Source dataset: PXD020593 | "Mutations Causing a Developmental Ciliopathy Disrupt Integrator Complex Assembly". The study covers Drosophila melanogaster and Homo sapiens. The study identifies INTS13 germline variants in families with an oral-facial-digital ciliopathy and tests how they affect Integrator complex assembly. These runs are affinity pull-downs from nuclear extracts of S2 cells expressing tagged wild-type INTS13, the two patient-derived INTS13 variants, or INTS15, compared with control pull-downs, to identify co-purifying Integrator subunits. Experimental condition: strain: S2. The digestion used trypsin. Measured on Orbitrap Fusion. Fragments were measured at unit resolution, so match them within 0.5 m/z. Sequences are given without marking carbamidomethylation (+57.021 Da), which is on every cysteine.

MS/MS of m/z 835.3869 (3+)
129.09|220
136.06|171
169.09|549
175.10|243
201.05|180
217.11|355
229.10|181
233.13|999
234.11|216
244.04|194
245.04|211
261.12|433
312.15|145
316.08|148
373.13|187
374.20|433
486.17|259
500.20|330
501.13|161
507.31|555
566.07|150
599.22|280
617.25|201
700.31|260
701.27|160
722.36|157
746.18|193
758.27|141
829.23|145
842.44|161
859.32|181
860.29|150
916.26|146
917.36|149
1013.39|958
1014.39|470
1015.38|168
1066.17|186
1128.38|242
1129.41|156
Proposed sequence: M(+15.99)IINEELMASLDDPSETVGMHR (0.99)
Formula: C103H170N28O38S3
Calculated mass: 2503.1393 Da
Precursor mass error: -0.2 ppm
Bond coverage: 14 of 21
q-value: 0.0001
Protein match: Eukaryotic translation initiation factor 3 subunit C (eIF3c, A1ZAX1)
Species: Drosophila melanogaster
Neutral mass: 2503.139 Da
Order taken from the database: M1-I2, N4-E5, E6-L7, S10-D12, S15-E16, G19-M20
Annotated peaks: 175.10 y1; 233.13 a2; 261.12 b2; 312.15 y2; 374.20 b3; 500.20 y4; 507.31 y9(2+); 599.22 y5; 617.25 b5; 700.31 y6; 722.36 y13(2+); 746.18 b6 or b13(2+); 758.27 y14(2+); 842.44 b7-NH3; 859.32 b7; 916.26 y8; 1013.39 y9; 1014.39 y9 iso1; 1066.17 y19(2+); 1128.38 y10; 1129.41 y10 iso1